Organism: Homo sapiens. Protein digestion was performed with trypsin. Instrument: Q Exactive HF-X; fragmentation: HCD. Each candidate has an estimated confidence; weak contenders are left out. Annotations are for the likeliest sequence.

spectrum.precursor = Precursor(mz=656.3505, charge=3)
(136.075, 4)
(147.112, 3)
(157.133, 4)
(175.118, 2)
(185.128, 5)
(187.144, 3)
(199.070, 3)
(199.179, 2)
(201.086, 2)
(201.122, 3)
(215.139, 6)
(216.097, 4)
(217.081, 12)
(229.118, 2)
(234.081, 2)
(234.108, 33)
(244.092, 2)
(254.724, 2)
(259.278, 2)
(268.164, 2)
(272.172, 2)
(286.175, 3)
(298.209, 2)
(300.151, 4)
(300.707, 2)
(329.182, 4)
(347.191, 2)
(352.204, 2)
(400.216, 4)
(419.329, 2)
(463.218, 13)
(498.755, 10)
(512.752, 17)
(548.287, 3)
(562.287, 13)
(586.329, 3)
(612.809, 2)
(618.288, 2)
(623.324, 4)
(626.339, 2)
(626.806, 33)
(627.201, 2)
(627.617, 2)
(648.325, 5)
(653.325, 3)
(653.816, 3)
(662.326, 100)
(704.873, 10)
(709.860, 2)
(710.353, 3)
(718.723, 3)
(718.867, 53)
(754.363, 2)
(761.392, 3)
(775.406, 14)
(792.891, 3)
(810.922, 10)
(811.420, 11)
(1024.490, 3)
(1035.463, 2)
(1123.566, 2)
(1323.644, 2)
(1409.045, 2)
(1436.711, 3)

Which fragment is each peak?
662.33 (b12++) | 718.87 (b13++) | 234.11 (y2+) | 626.81 (b11++) | 512.75 (b9++) | 775.41 (b14++) | 463.22 (b8++) | 562.29 (b10++) | 217.08 (y2-NH3+) | 811.42 (b15++ 13C) | 810.92 (b15++) | 215.14 (internal LT) | 185.13 (internal AL) | 216.10 (y2-H2O+) | 329.18 (y3-H2O+) | 400.22 (y4-H2O+) | 623.32 (b5+) | 157.13 (internal AL-CO) | 286.18 (internal ALT) | 201.12 (b2+) | 710.35 (b13-NH3++) | 187.14 (internal LT-CO) | 653.33 (b12-H2O++) | 653.82 (b12-NH3++) | 1024.49 (b9+) | 754.36 (b6+) | 298.21 (internal ALI) | 709.86 (b13-H2O++) | 229.12 (internal VE) | 201.09 (internal EA) | 347.19 (y3+) | 1323.64 (b12+) | 1123.57 (b10+) | 618.29 (b11-NH3++) | 268.16 (internal ALT-H2O)

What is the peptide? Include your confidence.
SLREHMGNVVEALIALTN, very high, 99%

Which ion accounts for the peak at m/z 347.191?
Assignment for m/z 347.191: y3+, i.e. the last 3 residues (LTN), charge 1+.

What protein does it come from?
Huntingtin-interacting protein K (HYPK, Q9NX55), residues 104 to 121.